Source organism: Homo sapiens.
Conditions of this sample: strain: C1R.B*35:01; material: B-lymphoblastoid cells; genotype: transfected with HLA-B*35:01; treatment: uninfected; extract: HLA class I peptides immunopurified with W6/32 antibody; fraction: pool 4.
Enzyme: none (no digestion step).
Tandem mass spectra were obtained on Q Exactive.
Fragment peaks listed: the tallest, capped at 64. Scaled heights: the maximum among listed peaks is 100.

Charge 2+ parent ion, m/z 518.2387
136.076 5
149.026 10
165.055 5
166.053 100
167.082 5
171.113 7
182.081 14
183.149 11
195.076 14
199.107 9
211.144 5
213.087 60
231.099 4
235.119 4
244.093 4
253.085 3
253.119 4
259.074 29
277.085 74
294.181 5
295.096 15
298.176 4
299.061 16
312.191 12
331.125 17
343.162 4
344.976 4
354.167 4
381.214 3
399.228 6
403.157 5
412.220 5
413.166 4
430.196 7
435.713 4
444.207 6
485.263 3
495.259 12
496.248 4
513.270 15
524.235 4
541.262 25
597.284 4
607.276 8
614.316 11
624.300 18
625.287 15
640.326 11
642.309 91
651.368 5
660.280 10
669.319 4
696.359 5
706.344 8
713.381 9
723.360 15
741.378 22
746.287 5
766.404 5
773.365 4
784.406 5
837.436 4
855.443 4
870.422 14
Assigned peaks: 166.05 is y1+, 171.11 is a2+, 183.15 is internal PI-CO, 199.11 is b2+, 211.14 is internal PI, 231.10 is y2-CH4SO+, 244.09 is internal NE, 277.09 is y2-H2O+, 294.18 is b3-H2O+, 295.10 is y2+, 298.18 is internal PIS, 312.19 is b3+, 331.13 is internal SNE, 343.16 is internal NEV, 381.21 is b4-H2O+, 399.23 is b4+, 412.22 is internal PISN, 430.20 is internal SNEV, 444.21 is internal ISNE, 495.26 is b5-H2O+, 513.27 is b5+, 541.26 is internal PISNE, 614.32 is a6+, 624.30 is b6-H2O+, 625.29 is b6-NH3+, 640.33 is internal PISNEV, 642.31 is b6+, 660.28 is y6-CH4SO+, 713.38 is a7+, 723.36 is b7-H2O+, 741.38 is b7+, 773.37 is y7-CH4SO+, 870.42 is b8+
Ranked matches:
#1 TPISNEVEM(+15.99): 0.99
Calculated mass: 1034.4590 Da
Cleavages seen: 7 of 8
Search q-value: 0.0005
From protein: Inactive histone-lysine N-methyltransferase 2E (KMT2E, Q8IZD2)
Position in protein: 553-561
Protein's organism: Homo sapiens
Neutral mass: 1034.463 Da
Residues the ladder does not order: T1-P2